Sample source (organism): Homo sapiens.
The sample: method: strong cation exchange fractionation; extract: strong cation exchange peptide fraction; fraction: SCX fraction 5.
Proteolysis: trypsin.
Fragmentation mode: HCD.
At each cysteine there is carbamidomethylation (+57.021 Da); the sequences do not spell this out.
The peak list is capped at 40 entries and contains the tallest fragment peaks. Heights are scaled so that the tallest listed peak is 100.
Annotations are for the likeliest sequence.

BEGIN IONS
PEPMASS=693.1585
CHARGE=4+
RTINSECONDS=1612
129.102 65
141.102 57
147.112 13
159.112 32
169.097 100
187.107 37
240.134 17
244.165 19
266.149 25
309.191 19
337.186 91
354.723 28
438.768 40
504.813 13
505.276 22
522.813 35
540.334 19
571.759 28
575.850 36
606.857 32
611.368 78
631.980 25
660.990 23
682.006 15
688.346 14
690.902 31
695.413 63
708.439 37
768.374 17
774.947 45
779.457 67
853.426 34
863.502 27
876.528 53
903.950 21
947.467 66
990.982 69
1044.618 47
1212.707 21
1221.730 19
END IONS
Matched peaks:
147.112 → y1 +K
244.165 → y2 +P
708.439 → y7
354.723 → y7^2
876.528 → y9 +PA
438.768 → y9^2
1044.618 → y11 +PA
522.813 → y11^2
1212.707 → y13 +PA
606.857 → y13^2
690.902 → y15^2 +PA
774.947 → y17^2 +PA
504.813 → b10^2
540.334 → b11^2 +A
575.850 → b12^2 +A
1221.730 → b13 +A
611.368 → b13^2
695.413 → b15^2 +PA
779.457 → b17^2 +PA
863.502 → b19^2 +PA
129.102 → y1-H2O
141.102 → int(AP-CO)
169.097 → int(AP)
240.134 → int(AAP)
266.149 → int(PAP)
337.186 → int(APAP)
505.276 → int(PAPAPA)
Leading candidate: KDVKKPVAAAAAAPAPAPAPAPAPAPAKPK (90%)
Modifications: none
Monoisotopic mass: 2768.6065 Da
Mass error: -0.6 ppm
Observed mass: 2768.605 Da